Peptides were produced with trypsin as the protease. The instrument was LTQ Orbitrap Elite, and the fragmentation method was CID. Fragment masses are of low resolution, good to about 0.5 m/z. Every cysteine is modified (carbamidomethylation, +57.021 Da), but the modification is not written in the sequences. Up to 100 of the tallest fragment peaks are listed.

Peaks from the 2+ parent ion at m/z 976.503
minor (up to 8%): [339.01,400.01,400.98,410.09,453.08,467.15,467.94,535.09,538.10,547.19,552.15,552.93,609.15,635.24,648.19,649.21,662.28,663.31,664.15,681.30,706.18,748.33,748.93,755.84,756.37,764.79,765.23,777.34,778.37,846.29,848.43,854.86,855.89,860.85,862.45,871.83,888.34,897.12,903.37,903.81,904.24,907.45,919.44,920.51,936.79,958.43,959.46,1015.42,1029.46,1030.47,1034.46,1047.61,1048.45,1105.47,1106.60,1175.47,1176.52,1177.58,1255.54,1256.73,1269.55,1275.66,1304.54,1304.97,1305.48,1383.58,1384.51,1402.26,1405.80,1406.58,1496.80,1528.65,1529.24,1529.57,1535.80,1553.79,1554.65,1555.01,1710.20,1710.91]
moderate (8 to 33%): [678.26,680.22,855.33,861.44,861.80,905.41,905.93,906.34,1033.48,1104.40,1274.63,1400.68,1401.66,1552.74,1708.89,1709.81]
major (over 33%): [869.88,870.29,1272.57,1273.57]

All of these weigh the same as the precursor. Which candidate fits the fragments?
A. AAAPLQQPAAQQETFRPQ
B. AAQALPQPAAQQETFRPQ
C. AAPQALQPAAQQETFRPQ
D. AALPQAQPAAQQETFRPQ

Best fit: A
Ion matches (b and y): 25 for A, 23 for B, 22 for C and 22 for D.

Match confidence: very high, 99%
Peak identities: {"400.01": "y3", "400.98": "y3 13C", "535.09": "b6-NH3", "552.15": "b6", "648.19": "y5", "662.28": "b7-H2O", "663.31": "b7-NH3", "664.15": "b7-NH3 13C", "680.22": "b7", "681.30": "b7 13C", "764.79": "y13^2", "848.43": "b9", "855.33": "b16^2", "861.44": "y15-H2O^2 or y15-NH3^2", "870.29": "y15^2", "905.41": "y7", "905.93": "y16^2", "919.44": "b10", "1030.47": "b11-NH3", "1033.48": "y8", "1034.46": "y8 13C", "1047.61": "b11", "1048.45": "b11 13C", "1104.40": "y9", "1105.47": "y9 13C", "1255.54": "y11-NH3", "1256.73": "y11-NH3 13C", "1272.57": "y11", "1273.57": "y11 13C", "1304.54": "b13", "1383.58": "y12-NH3", "1384.51": "y12-NH3 13C", "1400.68": "y12", "1401.66": "y12 13C", "1405.80": "b14", "1528.65": "y13", "1535.80": "b15-NH3", "1552.74": "b15", "1553.79": "b15 13C", "1708.89": "b16", "1709.81": "b16 13C"}